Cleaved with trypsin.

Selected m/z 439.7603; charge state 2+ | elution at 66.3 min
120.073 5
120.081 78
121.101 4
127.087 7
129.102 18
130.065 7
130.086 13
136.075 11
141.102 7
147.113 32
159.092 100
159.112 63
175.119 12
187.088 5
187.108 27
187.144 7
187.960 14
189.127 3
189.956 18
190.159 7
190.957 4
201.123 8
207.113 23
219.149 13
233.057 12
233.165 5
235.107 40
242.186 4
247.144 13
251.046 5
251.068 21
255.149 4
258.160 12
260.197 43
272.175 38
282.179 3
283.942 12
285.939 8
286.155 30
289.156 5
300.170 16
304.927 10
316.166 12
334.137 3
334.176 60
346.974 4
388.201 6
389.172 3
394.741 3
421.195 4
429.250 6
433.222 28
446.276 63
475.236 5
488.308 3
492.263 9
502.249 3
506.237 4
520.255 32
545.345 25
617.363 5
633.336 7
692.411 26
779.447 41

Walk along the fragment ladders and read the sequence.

Taking the precursor at m/z 439.7603 with its charge of 2+, we get a neutral mass of 877.506 Da.

The y ladder begins at 19.018 (water plus a proton) and is read from the C-terminus:
y1 147.113: +128.095 = K
y2 260.197: +113.084 = L/I
y3 446.276: +186.079 = W
y4 545.345: +99.069 = V
y5 692.411: +147.066 = F
y6 779.447: +87.036 = S
Intact peptide (MH+) less the final y ion: 99.07 = V

The b ions, taken from the N-terminus, build up from a proton (1.007):
b2 187.108: +186.101 = maybe S + V; order not shown
b3 334.176: +147.068 = F

The matched peptide is VSFVWIK, calculated mass 877.506 Da. The mass differences alone cannot distinguish L from I.

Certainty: 99%
Fragment ions: y1 147.113, y2 260.197, y3 446.276, y4 545.345, y5 692.411, y6 779.447, b2 187.108, b3 334.176, y1-18 129.102, y1-17 130.086, y2-18 242.186, y3-17 429.250, b3-18 316.166, a2 159.112, SF-28 internal 207.113, FV-28 internal 219.149, SF internal 235.107, FV internal 247.144, VW-28 internal 258.160, WI-28 internal 272.175, VW internal 286.155, WI internal 300.170, FVW internal 433.222, SFVW internal 520.255, F immonium 120.081, W immonium 159.092